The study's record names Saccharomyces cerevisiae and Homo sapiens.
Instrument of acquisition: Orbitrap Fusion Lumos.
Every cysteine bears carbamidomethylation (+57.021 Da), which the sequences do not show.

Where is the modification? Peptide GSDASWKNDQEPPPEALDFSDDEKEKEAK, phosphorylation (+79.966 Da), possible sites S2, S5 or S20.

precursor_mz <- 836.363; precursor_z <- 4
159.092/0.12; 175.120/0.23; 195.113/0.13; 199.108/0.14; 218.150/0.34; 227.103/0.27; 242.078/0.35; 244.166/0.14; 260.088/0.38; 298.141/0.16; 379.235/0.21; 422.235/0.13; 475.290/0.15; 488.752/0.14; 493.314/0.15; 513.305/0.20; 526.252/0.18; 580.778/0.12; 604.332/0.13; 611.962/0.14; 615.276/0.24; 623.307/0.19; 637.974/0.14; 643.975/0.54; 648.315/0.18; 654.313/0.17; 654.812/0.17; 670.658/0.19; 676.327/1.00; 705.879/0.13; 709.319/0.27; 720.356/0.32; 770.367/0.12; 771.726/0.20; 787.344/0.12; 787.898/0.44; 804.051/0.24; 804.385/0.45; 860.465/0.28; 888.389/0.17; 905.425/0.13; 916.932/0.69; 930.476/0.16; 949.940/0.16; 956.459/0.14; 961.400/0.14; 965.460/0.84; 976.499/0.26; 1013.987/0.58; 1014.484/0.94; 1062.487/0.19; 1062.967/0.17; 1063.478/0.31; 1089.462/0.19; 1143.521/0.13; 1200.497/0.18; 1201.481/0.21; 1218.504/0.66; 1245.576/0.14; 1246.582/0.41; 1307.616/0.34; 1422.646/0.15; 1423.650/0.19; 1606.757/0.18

Judged by y18^2+ at 1062.967, b10 at 1089.462 and b11 at 1218.504, the fit is to S20 and not to S5. The signal assigned to b3 at 260.088, b10 at 1089.462 and b11 at 1218.504 is compatible with S20 and not with S2. Position of the modification: S20. Written out: GSDASWKNDQEPPPEALDFS(ph)DDEKEKEAK.

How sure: near certain
What each peak is: 1014.48 = y18-H3PO4^2+ 13C, 965.46 = y17-H3PO4^2+, 916.93 = y16-H3PO4^2+, 1218.50 = b11, 1013.99 = y18-H3PO4^2+, 260.09 = b3, 242.08 = b3-H2O, 1307.62 = y11-H3PO4, 218.15 = y2, 1063.48 = y18^2+ 13C, 227.10 = EP internal, 976.50 = y8, 1201.48 = b11-NH3, 623.31 = PPEALD internal, 1089.46 = b10, 1423.65 = y12-H3PO4 13C, 1606.76 = y14-H3PO4, 526.25 = PEALD internal, 1200.50 = b11-H2O, 654.81 = y11-H3PO4^2+ 13C, 654.31 = y11-H3PO4^2+, 1062.97 = y18^2+, 298.14 = PEA internal, 1422.65 = y12-H3PO4, 475.29 = y4, 488.75 = y8^2+, 961.40 = b9, 199.11 = EP-CO internal, 604.33 = y5, 195.11 = PP internal, 422.24 = y7-H2O^2+, 580.78 = y10-H3PO4^2+, 159.09 = immonium W